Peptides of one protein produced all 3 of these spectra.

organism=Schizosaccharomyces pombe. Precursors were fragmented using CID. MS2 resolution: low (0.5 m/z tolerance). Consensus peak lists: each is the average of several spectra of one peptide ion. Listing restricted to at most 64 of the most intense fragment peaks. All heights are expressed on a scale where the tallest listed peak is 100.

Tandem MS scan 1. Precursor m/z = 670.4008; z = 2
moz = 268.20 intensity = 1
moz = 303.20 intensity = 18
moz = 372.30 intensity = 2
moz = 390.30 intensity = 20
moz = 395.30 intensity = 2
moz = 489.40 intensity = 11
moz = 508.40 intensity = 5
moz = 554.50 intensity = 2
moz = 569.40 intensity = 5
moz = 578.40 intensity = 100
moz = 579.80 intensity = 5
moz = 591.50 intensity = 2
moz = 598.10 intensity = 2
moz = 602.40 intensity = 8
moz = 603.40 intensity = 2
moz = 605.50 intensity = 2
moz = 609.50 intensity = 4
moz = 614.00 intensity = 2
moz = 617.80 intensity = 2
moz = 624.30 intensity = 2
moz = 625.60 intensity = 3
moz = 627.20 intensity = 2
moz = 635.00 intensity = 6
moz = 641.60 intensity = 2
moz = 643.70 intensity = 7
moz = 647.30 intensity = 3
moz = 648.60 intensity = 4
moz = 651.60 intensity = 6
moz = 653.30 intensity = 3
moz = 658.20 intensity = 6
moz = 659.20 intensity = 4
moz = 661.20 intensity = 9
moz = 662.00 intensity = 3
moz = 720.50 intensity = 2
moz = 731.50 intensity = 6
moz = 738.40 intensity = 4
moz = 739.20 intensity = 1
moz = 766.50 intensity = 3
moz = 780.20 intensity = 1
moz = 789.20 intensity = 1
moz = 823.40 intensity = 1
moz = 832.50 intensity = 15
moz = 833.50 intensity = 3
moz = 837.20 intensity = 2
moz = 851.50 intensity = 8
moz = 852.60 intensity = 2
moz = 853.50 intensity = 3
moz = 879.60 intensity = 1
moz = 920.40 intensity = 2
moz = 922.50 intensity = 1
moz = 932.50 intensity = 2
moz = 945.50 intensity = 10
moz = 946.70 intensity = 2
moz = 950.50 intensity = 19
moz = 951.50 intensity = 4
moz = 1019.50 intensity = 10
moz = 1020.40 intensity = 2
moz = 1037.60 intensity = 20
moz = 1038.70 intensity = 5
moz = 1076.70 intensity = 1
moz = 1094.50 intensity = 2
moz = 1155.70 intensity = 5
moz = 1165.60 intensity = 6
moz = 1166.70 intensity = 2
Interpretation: LAPIITELVSGAR [near certain, 99%]
Peak annotations: y11++ (578.40); b10 (1037.60); y4 (390.30); b9 (950.50); y3 (303.20); y8 (832.50); y5 (489.40); b10-H2O (1019.50); y9 (945.50); parent-H2O++ (661.20); y6 (602.40); b8 (851.50); y7 (731.50); b12 (1165.60); y11 (1155.70); b5 (508.40); b10 M+1 (1038.70); b6 (609.50); b7 (738.40); b9 M+1 (951.50); y4-H2O (372.30); b8 M+1 (852.60); b12 M+1 (1166.70); b10-H2O M+1 (1020.40); y6 M+1 (603.40)

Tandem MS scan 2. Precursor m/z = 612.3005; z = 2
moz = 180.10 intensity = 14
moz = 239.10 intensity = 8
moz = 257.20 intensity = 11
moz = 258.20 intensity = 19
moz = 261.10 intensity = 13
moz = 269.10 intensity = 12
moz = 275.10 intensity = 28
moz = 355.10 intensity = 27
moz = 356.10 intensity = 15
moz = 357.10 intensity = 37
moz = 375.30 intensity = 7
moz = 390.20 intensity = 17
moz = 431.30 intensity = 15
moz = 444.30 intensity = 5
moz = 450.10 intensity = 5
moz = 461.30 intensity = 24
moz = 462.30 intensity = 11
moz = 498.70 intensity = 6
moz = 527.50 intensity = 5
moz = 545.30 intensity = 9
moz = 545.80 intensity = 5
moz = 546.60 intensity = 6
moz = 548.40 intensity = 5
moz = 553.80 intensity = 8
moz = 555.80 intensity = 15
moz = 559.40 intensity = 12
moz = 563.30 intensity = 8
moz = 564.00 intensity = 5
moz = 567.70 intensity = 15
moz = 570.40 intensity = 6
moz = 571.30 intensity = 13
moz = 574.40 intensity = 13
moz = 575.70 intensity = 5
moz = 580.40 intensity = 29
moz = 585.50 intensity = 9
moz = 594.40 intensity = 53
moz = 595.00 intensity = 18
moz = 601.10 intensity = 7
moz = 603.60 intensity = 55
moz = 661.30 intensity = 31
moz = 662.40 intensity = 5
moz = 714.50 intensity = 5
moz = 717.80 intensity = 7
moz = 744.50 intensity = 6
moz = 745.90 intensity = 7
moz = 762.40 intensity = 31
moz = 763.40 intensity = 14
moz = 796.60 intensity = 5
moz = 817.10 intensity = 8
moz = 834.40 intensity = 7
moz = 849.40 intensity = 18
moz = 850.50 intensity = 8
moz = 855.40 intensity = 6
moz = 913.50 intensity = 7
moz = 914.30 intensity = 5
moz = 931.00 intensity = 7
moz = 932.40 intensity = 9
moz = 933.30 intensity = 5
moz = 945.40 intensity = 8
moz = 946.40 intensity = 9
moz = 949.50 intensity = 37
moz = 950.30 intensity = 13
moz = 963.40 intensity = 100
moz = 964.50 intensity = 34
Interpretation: LM[Oxidation]NSTSLADQK [near certain, 99%]
Peak annotations: y9 (963.40); parent-H2O++ (603.60); b9 (949.50); b3-H2O (357.10); y9 M+1 (964.50); y7 (762.40); y6 (661.30); y2 (275.10); y4 (461.30); y2-NH3 (258.20); y8 (849.40); y3 (390.20); y10++ (555.80); b7 (763.40); b2 (261.10); y5 (574.40); y2-H2O (257.20); b9-NH3 (932.40); y9-NH3 (946.40); b5-H2O (545.30); b5 (563.30); y8 M+1 (850.50); y9-H2O (945.40); b8 (834.40); b3 (375.30); y7-H2O (744.50); y6 M+1 (662.40); b9-NH3 M+1 (933.30)

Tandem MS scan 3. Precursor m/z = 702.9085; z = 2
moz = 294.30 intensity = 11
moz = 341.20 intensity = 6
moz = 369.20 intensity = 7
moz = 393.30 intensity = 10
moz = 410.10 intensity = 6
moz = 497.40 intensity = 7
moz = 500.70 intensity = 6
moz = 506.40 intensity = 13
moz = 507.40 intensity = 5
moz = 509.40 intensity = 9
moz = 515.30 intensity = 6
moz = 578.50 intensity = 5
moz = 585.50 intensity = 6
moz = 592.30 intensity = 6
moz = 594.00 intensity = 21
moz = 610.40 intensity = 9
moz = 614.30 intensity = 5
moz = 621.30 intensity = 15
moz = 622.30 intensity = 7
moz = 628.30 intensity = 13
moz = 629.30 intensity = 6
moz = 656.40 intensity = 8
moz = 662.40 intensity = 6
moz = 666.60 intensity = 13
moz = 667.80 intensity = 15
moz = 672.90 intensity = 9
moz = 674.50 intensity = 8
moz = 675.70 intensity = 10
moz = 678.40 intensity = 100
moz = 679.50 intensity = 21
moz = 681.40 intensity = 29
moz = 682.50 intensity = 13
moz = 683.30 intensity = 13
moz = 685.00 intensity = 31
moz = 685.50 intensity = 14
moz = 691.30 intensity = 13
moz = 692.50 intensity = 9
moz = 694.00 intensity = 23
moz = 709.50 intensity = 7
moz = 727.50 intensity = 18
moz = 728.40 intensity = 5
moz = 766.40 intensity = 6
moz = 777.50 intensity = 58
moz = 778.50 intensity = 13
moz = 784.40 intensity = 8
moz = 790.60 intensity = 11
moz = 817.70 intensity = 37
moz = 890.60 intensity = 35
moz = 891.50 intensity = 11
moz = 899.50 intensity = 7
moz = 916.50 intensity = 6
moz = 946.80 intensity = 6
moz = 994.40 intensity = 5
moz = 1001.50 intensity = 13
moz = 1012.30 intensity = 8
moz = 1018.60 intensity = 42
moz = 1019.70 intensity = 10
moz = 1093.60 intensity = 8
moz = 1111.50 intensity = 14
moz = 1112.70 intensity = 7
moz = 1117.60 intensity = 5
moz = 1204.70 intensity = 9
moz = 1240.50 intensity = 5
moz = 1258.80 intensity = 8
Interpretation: LSSVQLVGDLVFK [near certain, 99%]
Peak annotations: y6 (678.40); y7 (777.50); y9 (1018.60); y8 (890.60); parent-H2O++ (694.00); y11-H2O++ (594.00); y6 M+1 (679.50); b7 (727.50); y5 (621.30); y7 M+1 (778.50); b6 (628.30); y4 (506.40); y9-NH3 (1001.50); y8 M+1 (891.50); y2 (294.30); y9 M+1 (1019.70); y3 (393.30); b6-H2O (610.40); y11 (1204.70); b11-H2O (1093.60); b8 (784.40); b12 (1258.80); b5-H2O (497.40); b4-H2O (369.20); y5 M+1 (622.30); b9 (899.50); b7-H2O (709.50); b5 (515.30); b6 M+1 (629.30); b8-H2O (766.40); y10 (1117.60); b7 M+1 (728.40); y4 M+1 (507.40)

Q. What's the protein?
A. eIF-2-alpha kinase activator gcn1 (gcn1, Q10105).